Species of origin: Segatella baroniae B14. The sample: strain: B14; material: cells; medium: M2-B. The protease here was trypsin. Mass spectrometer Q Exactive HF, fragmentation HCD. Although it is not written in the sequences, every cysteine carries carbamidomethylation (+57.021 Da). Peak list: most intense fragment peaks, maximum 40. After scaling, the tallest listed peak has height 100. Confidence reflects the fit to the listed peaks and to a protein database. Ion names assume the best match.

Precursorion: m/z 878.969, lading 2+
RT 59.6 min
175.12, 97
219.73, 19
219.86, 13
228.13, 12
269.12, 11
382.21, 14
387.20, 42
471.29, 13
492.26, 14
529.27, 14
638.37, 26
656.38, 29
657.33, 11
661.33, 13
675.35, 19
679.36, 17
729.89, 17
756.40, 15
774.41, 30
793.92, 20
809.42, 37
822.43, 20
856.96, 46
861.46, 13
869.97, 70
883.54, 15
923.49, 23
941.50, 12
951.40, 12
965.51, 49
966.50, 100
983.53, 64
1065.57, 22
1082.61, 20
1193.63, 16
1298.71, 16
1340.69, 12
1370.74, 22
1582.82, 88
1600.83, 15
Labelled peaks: 175.12 (y1), 387.20 (y3), 656.38 (y5), 983.53 (y8), 492.26 (y8^2), 679.36 (y11^2), 729.89 (y12^2), 793.92 (y14^2), 822.43 (y15^2), 228.13 (b3), 675.35 (b7), 774.41 (b8), 1370.74 (b13), 1582.82 (b15), 638.37 (y5-18), 965.51 (y8-18), 966.50 (y8-17), 1065.57 (y9-17), 1193.63 (y10-17), 1340.69 (y11-17), 382.21 (b5-18), 529.27 (b6-18), 657.33 (b7-18), 756.40 (b8-18), 869.97 (parent-18^2)
Proposed sequence: IGGATFQVPTEIRPDR
Confidence: confident, 99%
Molecular formula: C77H125N23O24
Bonds covered: 10 of 15
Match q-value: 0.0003
Protein match: Small ribosomal subunit protein uS7 (rpsG, D8E064)
Measured neutral mass: 1755.923 Da
Residues the ladder does not order: F6-Q7, P9-E11, I12-R13, P14-D15